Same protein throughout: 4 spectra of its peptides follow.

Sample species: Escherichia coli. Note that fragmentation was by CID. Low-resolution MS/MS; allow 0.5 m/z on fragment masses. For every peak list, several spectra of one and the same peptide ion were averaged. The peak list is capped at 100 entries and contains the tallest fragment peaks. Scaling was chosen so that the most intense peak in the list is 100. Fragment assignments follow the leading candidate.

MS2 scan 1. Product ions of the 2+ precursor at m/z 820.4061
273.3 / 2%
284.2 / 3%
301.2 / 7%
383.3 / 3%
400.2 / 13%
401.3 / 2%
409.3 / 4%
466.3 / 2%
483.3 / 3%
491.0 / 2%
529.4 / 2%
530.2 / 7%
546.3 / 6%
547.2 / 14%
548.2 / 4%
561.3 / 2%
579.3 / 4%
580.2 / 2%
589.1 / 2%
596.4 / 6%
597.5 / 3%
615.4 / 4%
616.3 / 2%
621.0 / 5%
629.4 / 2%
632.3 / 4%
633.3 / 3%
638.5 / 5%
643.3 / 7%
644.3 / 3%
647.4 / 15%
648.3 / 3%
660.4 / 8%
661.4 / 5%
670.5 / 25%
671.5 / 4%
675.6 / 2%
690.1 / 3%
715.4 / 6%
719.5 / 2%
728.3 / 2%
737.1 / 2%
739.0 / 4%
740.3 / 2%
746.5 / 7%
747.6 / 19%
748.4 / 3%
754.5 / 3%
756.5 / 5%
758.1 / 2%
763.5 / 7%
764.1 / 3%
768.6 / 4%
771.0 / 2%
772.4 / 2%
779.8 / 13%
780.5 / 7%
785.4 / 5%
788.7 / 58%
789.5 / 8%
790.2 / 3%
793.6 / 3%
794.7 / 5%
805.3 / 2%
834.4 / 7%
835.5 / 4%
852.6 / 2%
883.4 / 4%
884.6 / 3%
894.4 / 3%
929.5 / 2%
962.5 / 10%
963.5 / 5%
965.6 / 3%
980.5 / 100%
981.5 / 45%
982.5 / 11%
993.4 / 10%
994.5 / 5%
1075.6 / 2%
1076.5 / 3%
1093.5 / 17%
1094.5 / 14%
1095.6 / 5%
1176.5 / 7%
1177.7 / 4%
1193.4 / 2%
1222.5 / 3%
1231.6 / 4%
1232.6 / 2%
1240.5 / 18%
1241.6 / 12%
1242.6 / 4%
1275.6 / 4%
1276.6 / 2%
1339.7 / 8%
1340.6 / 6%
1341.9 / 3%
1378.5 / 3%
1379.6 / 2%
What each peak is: 980.5 y8, 981.5 y8 isotope, 670.5 y11++, 747.6 b12++, 1240.5 y10, 1093.5 y9, 647.4 y5, 547.2 b4, 400.2 b3, 1241.6 y10 isotope, 993.4 b8, 962.5 y8-H2O, 660.4 b5, 1339.7 y11, 643.3 b5-NH3, 530.2 b4-NH3, 301.2 b2, 546.3 y4, 1340.6 y11 isotope, 994.5 b8 isotope, 661.4 b5 isotope, 883.4 y7, 632.3 a5, 409.3 y3, 548.2 b4 isotope, 1231.6 b10, 648.3 y5 isotope, 894.4 b7, 884.6 y7 isotope, 1222.5 y10-H2O, 644.3 b5-NH3 isotope, 401.3 b3 isotope, 1232.6 b10 isotope, 740.3 b6-NH3, 728.3 y6-H2O, 1075.6 y9-H2O
Interpretation: NWVM(+15.99)IPHVTHFDK (99%)

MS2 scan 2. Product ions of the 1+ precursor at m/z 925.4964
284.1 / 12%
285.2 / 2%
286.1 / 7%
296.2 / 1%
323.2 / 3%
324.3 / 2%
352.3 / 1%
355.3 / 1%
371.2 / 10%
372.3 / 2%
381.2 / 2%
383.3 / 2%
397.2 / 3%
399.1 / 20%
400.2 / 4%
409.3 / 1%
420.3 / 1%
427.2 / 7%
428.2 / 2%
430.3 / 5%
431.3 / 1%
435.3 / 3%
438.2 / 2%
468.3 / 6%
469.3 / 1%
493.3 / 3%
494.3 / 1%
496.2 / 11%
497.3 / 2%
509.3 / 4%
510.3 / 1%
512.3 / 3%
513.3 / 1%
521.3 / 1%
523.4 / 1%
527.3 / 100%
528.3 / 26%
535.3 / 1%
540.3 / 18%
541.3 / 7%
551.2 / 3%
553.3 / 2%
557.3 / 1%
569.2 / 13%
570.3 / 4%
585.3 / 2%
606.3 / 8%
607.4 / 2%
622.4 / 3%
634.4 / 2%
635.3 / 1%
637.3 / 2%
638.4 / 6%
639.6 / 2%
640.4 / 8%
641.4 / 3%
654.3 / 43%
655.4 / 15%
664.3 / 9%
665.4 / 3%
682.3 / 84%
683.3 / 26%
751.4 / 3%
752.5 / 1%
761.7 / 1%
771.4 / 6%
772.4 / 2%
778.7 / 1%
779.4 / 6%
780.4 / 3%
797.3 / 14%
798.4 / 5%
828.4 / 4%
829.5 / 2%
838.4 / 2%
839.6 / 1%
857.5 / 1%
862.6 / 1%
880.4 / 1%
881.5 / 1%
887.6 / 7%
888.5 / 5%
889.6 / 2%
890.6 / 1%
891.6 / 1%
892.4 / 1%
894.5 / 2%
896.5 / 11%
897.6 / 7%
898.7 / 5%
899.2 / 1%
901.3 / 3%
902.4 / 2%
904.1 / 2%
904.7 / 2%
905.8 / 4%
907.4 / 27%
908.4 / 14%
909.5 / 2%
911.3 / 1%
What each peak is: 527.3 y4, 682.3 b6, 654.3 a6, 907.4 precursor-H2O, 683.3 b6 isotope, 528.3 y4 isotope, 399.1 b4, 496.2 b5, 371.2 a4, 664.3 b6-H2O, 640.4 y5, 400.2 b4 isotope, 665.4 b6-H2O isotope, 641.4 y5 isotope, 497.3 b5 isotope
Interpretation: PGMLPWPK (99%)

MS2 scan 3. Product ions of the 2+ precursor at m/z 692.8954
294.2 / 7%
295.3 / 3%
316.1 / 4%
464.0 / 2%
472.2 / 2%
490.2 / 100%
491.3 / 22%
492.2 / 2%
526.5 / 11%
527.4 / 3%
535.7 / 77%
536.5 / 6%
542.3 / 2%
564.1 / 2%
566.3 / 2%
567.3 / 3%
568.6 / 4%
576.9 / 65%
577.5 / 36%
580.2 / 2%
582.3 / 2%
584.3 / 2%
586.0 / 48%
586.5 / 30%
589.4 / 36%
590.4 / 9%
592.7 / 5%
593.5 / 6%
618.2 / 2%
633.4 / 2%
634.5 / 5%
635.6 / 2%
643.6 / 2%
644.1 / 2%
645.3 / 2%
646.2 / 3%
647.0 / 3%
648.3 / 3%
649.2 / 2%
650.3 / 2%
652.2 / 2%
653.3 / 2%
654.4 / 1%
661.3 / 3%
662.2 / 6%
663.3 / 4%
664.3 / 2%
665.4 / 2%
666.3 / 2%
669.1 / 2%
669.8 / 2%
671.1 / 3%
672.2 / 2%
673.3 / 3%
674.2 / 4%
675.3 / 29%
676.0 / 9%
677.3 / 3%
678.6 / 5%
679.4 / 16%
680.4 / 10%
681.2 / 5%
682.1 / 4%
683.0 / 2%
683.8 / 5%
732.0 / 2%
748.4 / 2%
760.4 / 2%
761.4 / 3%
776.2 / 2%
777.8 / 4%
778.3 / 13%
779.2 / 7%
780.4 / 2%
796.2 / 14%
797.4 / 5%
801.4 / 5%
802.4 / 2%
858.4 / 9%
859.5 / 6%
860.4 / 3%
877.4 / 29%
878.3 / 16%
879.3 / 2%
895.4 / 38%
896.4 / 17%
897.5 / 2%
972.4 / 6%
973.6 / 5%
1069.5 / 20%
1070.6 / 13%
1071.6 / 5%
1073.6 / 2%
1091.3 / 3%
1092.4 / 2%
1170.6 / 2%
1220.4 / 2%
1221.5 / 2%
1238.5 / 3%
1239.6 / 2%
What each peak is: 490.2 y4, 535.7 y10++, 576.9 y11-H2O++, 586.0 y11++, 895.4 b9, 589.4 y5, 877.4 b9-H2O, 491.3 y4 isotope, 1069.5 y10, 896.4 b9 isotope, 679.4 b7-H2O, 878.3 b9-H2O isotope, 796.2 b8, 778.3 b8-H2O, 1070.6 y10 isotope, 590.4 y5 isotope, 858.4 y8, 294.2 y2, 972.4 y9, 801.4 y7, 316.1 b3, 1238.5 b12, 567.3 b6-NH3, 802.4 y7 isotope, 566.3 b6-H2O, 472.2 y4-H2O, 1073.6 b11-H2O, 1239.6 b12 isotope
Interpretation: VDTPNGLVVPVFK (99%)

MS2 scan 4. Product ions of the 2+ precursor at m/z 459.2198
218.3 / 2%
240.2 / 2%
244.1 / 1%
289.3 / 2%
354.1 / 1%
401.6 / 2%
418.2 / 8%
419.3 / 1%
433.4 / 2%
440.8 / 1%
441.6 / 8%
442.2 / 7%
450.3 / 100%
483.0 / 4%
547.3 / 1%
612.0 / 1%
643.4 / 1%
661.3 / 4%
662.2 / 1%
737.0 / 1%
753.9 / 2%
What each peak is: 450.3 precursor-H2O++, 418.2 y4, 661.3 y6, 240.2 b2-NH3, 289.3 y3, 419.3 y4 isotope, 662.2 y6 isotope
Interpretation: QQNEEAAK (99%)

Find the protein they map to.
Dihydrolipoyllysine-residue acetyltransferase component of pyruvate dehydrogenase complex (aceF, P06959).

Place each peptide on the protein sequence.
PGMLPWPK (384-391), NWVMIPHVTHFDK (419-431), QQNEEAAK (443-450), VDTPNGLVVPVFK (500-512).

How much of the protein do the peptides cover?
Coverage by residue: 42 of 630 (7%).